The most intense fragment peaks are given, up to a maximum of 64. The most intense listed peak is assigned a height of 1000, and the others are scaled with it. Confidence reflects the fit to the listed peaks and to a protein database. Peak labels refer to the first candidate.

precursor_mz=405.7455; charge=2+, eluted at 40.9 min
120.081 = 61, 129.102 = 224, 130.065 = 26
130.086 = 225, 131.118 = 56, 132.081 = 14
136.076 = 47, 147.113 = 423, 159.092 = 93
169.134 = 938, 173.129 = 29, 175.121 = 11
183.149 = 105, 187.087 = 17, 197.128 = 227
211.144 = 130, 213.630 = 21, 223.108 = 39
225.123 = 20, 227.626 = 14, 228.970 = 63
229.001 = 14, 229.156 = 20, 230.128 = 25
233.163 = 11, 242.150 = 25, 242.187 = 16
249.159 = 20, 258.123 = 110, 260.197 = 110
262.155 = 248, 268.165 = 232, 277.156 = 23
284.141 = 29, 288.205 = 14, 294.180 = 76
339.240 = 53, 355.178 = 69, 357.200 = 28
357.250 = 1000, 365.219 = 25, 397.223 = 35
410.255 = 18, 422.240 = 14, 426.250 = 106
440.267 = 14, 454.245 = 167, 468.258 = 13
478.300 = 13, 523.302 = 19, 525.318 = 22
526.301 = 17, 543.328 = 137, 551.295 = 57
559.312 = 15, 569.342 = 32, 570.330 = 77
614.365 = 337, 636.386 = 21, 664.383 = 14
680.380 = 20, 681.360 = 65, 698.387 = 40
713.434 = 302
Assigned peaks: 147.113 -> y1; 260.197 -> y2; 357.250 -> y3; 543.328 -> y4; 614.365 -> y5; 713.434 -> y6; 197.128 -> b2; 268.165 -> b3; 454.245 -> b4; 551.295 -> b5; 664.383 -> b6; 129.102 -> y1-H2O; 130.086 -> y1-NH3; 242.187 -> y2-H2O; 339.240 -> y3-H2O; 525.318 -> y4-H2O; 526.301 -> y4-NH3; 169.134 -> a2; 426.250 -> a4; 523.302 -> a5; 636.386 -> a6; 183.149 -> internal PL-CO; 211.144 -> internal PL; 230.128 -> internal AW-CO; 258.123 -> internal AW; 284.141 -> internal WP; 355.178 -> internal AWP; 397.223 -> internal WPL; 468.258 -> internal AWPL; 159.092 -> imm(W)
Call: PVAWPLK (0.99)
Mods: none; Formula: C41H63N9O8; Precursor mass error: -4.3 ppm; Matched intensity: 81%

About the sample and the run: Sample details: organism: Metallosphaera javensis and Candidatus Micrarchaeota ARM-1; material: whole cells; treatment: co-culture with symbiont ARM-1. Cleavage enzyme: trypsin. Precursors were fragmented using HCD; instrument: Orbitrap Exploris 480.